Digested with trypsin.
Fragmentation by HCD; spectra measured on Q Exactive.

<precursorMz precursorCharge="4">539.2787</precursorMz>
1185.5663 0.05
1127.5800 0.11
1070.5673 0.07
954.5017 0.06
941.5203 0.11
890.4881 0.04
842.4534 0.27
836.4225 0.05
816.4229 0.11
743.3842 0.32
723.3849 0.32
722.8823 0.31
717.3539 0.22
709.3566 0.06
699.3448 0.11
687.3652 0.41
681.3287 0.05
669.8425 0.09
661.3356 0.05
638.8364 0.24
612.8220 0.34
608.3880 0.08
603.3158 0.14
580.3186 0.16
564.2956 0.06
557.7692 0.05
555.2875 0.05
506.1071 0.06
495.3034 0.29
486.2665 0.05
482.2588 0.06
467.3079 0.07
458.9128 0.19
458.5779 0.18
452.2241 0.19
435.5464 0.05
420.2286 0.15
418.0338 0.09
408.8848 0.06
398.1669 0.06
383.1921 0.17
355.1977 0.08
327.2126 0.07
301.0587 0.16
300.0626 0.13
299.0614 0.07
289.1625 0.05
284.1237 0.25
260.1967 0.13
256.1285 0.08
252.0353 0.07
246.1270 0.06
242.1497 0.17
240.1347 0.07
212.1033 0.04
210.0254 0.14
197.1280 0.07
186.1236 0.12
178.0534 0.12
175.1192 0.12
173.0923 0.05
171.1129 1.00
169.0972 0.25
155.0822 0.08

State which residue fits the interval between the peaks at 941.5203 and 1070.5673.
Gap of 129.0470 observed, consistent with residue mass 129.0426 for glutamate (E).

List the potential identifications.
1. GKTAAGSSGVNPGEVVYKYNR, 99%

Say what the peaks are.
y10(2+) 612.8220, y5 743.3842, y6 842.4534, int. PGE 284.1237, b2-NH3 169.0972, b9 717.3539, y3 452.2241, int. PGEV 383.1921, y4 580.3186, y1 175.1192, b2 186.1236, y9 1127.5800, b9-H2O 699.3448, b10 816.4229, y7 941.5203, y11(2+) 669.8425, y8 1070.5673, int. PGEVV 482.2588, y9(2+) 564.2956, int. NPGE 398.1669, y10(3+) 408.8848, b7-H2O 555.2875, y11-NH3(2+) 661.3356, y2 289.1625, b6 486.2665
Probably mixed in: RVAPALQTGSPTHQLEYQR (4+, m/z 538.79): b3 327.2126, b5 495.3034, b6 608.3880, y6 836.4225